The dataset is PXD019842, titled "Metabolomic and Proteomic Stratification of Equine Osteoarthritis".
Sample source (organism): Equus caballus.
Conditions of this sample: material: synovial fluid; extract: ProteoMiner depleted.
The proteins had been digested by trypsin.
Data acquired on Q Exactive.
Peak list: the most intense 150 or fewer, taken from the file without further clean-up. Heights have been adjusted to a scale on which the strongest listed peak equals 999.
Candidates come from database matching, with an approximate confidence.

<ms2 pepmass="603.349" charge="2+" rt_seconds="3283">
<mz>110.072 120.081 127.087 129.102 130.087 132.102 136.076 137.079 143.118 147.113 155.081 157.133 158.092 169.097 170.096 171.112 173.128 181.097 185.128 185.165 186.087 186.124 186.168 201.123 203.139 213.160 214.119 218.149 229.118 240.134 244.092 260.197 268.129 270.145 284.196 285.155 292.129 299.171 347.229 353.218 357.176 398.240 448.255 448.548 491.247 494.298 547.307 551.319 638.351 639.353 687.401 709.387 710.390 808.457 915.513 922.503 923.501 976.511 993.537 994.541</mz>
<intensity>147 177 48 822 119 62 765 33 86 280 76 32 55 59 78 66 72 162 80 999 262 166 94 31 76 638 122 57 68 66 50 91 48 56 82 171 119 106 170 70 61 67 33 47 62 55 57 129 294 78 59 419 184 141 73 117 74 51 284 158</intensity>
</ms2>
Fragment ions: imm F (120.081), y1-18 (129.102), y1-17 (130.087), internal-VA-28 (143.118), y1 (147.113), internal-LA-28 (157.133), internal-AN-28 (158.092), internal-VA (171.112), internal-SL-28 (173.128), internal-LA (185.128), a2 (185.165), internal-AN (186.087), internal-NV-28 (186.124), a2 isotope (186.168), internal-SL (201.123), b2 (213.160), internal-NV (214.119), y2 (260.197), b3 (284.196), internal-ANV (285.155), internal-SGF (292.129), internal-LAN (299.171), y3 (347.229), b4 (398.240), y4 (494.298), y5 (551.319), y6 (638.351), y6 isotope (639.353), y7 (709.387), y7 isotope (710.390), y8 (808.457), y9 (922.503), y9 isotope (923.501), y10-17 (976.511), y10 (993.537), y10 isotope (994.541)
Ranked matches:
- VLANVASGFSLK: high
PTMs: none
Formula: C55H92N14O16
Monoisotopic mass: 1204.6816 Da
Matched intensity: 75%
Backbone bonds with an ion: 10 of 11
Source protein: Kallikrein B1 (KLKB1, A0A5F5PM23)
Precursor neutral mass: 1204.683 Da
Order taken from the database: V1-L2